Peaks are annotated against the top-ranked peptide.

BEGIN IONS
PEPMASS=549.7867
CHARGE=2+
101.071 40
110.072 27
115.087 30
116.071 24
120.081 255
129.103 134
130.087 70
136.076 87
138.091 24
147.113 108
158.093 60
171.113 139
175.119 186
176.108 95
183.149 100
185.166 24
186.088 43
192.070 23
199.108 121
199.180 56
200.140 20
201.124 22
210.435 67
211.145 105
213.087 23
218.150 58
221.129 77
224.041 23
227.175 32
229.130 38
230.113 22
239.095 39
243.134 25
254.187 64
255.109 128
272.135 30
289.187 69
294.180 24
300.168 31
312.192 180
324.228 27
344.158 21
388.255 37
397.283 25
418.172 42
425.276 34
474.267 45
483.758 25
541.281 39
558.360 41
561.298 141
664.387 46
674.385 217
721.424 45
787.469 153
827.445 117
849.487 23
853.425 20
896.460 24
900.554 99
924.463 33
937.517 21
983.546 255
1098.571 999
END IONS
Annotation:
mz,ion
175.119,y1
664.387,y6
827.445,y7
983.546,y8
272.135,b2
853.425,b7
924.463,b8
158.093,y1-NH3
229.130,y2-NH3
300.168,y3-NH3
255.109,b2-NH3
418.172,b3-NH3
541.281,precursor-NH3++
1098.571,precursor
120.081,imm F
136.076,imm Y
Possible peptides:
1. DRYLSFAAR - almost certain, 99%
Modifications: none; Molecular formula: C49H75N15O14; Calculated mass: 1097.5618 Da; Intensity explained: 45%; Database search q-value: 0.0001; Order not shown by the fragments: L4-A7

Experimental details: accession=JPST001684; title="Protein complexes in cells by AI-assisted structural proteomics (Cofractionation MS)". Species sampled: Bacillus subtilis subsp. subtilis str. 168. The sample: strain: 168. Enzyme used for proteolysis: trypsin. Acquisition instrument: Q Exactive.